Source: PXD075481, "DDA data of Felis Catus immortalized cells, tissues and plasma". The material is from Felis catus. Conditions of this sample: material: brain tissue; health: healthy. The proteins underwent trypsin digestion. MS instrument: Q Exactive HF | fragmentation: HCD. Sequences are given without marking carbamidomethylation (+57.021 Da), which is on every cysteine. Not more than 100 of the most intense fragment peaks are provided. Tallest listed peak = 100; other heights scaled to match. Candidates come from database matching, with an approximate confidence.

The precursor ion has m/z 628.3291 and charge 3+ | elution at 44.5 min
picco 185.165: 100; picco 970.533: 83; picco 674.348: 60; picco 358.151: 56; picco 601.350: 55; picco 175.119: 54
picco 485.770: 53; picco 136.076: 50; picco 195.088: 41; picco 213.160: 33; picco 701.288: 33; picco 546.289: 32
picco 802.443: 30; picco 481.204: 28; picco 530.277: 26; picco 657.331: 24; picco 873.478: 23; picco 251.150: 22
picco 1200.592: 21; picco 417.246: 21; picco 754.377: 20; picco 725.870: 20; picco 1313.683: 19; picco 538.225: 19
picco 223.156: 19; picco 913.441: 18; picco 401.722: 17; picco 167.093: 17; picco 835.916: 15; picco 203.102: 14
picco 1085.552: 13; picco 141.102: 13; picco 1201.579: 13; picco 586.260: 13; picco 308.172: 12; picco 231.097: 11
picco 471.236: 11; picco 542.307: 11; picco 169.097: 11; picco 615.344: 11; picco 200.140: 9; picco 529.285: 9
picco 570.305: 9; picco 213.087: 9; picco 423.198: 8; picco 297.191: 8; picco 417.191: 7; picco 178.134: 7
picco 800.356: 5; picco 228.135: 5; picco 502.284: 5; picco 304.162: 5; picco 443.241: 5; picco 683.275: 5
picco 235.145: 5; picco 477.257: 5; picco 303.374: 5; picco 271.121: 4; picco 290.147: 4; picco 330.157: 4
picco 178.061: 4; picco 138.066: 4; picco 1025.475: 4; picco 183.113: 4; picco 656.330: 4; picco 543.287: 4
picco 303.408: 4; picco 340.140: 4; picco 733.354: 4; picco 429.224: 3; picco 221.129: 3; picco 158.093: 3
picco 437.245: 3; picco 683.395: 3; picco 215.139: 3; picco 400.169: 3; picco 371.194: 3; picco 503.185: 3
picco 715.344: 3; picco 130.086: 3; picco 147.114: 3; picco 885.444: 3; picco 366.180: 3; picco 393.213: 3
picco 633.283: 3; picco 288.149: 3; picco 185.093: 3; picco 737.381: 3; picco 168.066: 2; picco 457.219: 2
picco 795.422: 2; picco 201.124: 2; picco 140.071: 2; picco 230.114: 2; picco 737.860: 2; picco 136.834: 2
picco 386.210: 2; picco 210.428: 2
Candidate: IVYGHLDDPAKQEIER (secure, 99%)
Mods: none; Precursor mass error: +3.7 ppm; Intensity explained: 75%; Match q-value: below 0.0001; Protein: Aconitate hydratase, mitochondrial (ACO2, A0ABI8ADN6); Protein positions: 76-91; Neutral mass: 1881.965 Da; Order not fixed by the main ion series: none
Annotation:
- a2, 185.165
- y8, 970.533
- y5, 674.348
- int. YGH, 358.151
- y1, 175.119
- y8^2+, 485.770
- Imm-Y, 136.076
- int. GH, 195.088
- b2, 213.160
- y4, 546.289
- y6, 802.443
- int. HLDD, 481.204
- y11^2+, 657.331
- y7, 873.478
- int. HL, 251.150
- y10, 1200.592
- y3, 417.246
- y13^2+, 754.377
- y12^2+, 725.870
- y11, 1313.683
- int. HL-CO, 223.156
- b8, 913.441
- y6^2+, 401.722
- int. GH-CO, 167.093
- y14^2+, 835.916
- y9, 1085.552
- int. PA-CO, 141.102
- int. GHL, 308.172
- int. YGHL, 471.236
- a5, 542.307
- int. PA, 169.097
- int. AK, 200.140
- b5, 570.305
- int. DP, 213.087
- int. GHLD, 423.198
- int. PAK, 297.191
- y2, 304.162
- y8-NH3^2+, 477.257
- y5-H2O, 656.330
- y9^2+, 543.287
- y1-NH3, 158.093
- y7^2+, 437.245
- b6, 683.395
- int. QEI, 371.194
- y15^2+, 885.444
- int. HLD, 366.180
- y6-NH3^2+, 393.213
- int. DP-CO, 185.093
- b8^2+, 457.219